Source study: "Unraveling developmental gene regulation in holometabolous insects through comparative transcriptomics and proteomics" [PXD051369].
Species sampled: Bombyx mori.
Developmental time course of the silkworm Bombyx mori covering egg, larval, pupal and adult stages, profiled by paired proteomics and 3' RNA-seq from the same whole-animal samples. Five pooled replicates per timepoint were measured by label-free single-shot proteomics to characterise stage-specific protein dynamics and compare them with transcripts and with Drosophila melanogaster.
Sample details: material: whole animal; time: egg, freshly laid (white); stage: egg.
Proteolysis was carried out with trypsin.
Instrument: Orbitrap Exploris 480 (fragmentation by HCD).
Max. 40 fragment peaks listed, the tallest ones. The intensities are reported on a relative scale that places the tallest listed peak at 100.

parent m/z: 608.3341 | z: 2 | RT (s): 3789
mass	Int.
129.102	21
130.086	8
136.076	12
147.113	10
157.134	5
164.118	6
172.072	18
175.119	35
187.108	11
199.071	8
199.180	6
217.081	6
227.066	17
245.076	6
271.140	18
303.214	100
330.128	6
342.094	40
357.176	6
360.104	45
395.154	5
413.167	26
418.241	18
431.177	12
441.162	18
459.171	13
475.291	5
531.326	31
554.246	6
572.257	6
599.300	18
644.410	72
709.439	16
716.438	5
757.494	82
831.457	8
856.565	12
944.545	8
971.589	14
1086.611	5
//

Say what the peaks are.
y_1 175.12, y_2 303.21, y_3 418.24, y_4 531.33, y_5 644.41, y_6 757.49, y_7 856.57, y_8 971.59, y_9 1086.61, b_2 245.08, b_3 360.10, b_4 459.17, b_5 572.26, b_2-H2O 227.07, b_3-H2O 342.09, b_4-H2O 441.16, b_5-H2O 554.25, a_2 217.08, a_4 431.18, internal DDV 330.13

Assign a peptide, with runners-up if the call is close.
EDDVLLIDKR
How sure: 0.99
Alternative assignments: none in contention

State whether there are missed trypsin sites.
1, located after K9.

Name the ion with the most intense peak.
m/z 303.214 is y_2: the last 2 residues (KR), charge 1+.